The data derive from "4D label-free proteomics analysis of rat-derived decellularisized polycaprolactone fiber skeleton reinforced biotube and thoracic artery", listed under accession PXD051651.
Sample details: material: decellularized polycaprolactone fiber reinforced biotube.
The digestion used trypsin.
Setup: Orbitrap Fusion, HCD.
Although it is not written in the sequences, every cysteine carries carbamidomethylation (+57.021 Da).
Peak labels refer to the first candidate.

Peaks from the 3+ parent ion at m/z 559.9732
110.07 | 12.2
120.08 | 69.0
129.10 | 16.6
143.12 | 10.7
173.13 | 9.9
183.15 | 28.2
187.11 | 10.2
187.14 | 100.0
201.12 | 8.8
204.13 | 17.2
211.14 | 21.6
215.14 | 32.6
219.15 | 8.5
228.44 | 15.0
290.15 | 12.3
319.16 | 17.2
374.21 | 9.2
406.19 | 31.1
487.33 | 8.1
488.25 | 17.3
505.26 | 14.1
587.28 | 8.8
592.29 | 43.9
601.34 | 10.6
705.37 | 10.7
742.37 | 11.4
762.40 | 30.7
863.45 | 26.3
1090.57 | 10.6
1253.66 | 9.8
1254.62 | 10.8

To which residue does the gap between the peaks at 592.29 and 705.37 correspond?
A difference of 113.08 is observed; it matches leucine or isoleucine (L/I), residue mass 113.08.

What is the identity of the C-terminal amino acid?
Lysine, i.e. K.

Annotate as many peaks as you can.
{"a2": 187.14, "y6": 592.29, "b2": 215.14, "y4": 406.19, "y8": 762.40, "int IP-CO": 183.15, "y9": 863.45, "int IP": 211.14, "int PLYN": 488.25, "y3": 319.16, "y2": 204.13, "y1-H2O": 129.10, "y5": 505.26, "y7": 705.37, "int PLYNL": 601.34, "y11": 1090.57, "y2-NH3": 187.11, "int LS-CO": 173.13, "int PLY": 374.21, "int LS": 201.12}

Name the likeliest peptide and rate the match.
- TIPLYNLTGLSVSN(deam)GK: 0.99